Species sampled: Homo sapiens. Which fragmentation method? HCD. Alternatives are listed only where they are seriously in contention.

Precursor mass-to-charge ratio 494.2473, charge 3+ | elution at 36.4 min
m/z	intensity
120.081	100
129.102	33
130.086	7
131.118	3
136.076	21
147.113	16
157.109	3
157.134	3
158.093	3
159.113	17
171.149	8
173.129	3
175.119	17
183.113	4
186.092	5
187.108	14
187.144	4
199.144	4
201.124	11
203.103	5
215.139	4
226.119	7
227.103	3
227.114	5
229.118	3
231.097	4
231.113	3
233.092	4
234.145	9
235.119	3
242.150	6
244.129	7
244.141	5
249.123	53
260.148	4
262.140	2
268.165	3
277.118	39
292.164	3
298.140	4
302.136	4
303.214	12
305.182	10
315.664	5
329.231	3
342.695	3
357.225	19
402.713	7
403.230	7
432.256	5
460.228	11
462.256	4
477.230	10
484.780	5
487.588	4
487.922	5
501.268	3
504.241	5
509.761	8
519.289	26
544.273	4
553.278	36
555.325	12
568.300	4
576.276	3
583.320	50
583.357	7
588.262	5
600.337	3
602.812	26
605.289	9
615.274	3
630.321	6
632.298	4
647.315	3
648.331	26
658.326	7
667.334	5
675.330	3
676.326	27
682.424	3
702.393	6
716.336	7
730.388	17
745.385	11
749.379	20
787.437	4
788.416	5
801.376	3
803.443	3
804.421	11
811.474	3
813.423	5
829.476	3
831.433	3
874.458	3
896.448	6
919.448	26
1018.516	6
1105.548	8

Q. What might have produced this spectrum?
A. FEVSVDKAQGDASK (confidence 0.99)

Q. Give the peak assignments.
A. imm. F = 120.081, a2 = 249.123, b2 = 277.118, y11++ = 553.278, y1-H2O = 129.102, y7 = 676.326, y9 = 919.448, y12++ = 602.812, internal VS-CO = 159.113, y1 = 147.113, internal VS = 187.108, y9++ = 460.228, internal EV-CO = 201.124, y8 = 804.421, y3 = 305.182, y5 = 477.230, y2 = 234.145, y6 = 605.289, y11 = 1105.548, y10++ = 509.761, y1-NH3 = 130.086, y8++ = 402.713, internal DK = 244.129, y10 = 1018.516, y13++ = 667.334, y6-NH3 = 588.262, internal SVD = 302.136, b5-H2O = 544.273, internal EV = 229.118
Probably mixed in: SRLPEFTESEKR (3+, m/z 493.59): y1 = 175.119, b2 = 244.141, y2 = 303.214, b3 = 357.225, y3 = 432.256, y4 = 519.289, b5 = 583.320, y5 = 648.331, b6 = 730.388, y6 = 749.379, b7 = 831.433, y7 = 896.448